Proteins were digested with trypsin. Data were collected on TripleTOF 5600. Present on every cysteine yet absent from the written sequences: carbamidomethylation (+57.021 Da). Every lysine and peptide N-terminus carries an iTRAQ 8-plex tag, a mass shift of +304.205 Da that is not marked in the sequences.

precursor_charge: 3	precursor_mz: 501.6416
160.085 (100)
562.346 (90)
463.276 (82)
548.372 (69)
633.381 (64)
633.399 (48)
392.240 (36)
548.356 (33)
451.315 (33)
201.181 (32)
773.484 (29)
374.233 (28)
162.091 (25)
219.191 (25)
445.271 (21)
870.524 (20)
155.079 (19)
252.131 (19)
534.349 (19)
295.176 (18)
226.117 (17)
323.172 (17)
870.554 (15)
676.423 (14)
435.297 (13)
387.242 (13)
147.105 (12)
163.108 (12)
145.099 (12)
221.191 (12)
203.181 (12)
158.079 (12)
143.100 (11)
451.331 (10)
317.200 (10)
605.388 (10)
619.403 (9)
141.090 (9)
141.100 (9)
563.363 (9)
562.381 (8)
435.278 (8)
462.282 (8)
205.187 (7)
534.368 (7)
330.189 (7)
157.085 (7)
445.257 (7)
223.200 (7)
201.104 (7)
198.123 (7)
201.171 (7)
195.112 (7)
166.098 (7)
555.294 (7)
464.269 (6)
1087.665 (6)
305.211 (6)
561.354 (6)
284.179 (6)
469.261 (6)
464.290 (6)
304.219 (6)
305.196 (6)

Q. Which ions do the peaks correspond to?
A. 562.346 -> b3 | 463.276 -> b2 | 548.372 -> y2 | 633.381 -> b4 | 392.240 -> b1 | 451.315 -> y1 | 773.484 -> y5 | 445.271 -> b2-H2O | 870.524 -> y6 | 155.079 -> int(PG) | 252.131 -> int(PPG) | 534.349 -> a3 | 226.117 -> int(PGA) | 323.172 -> int(APPG) | 676.423 -> y4 | 387.242 -> y5²⁺ | 605.388 -> a4 | 619.403 -> y3 | 435.278 -> a2 | 195.112 -> int(PP) | 305.211 -> intact tag

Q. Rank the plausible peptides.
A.
1. SAVAPPGAPK (almost certain)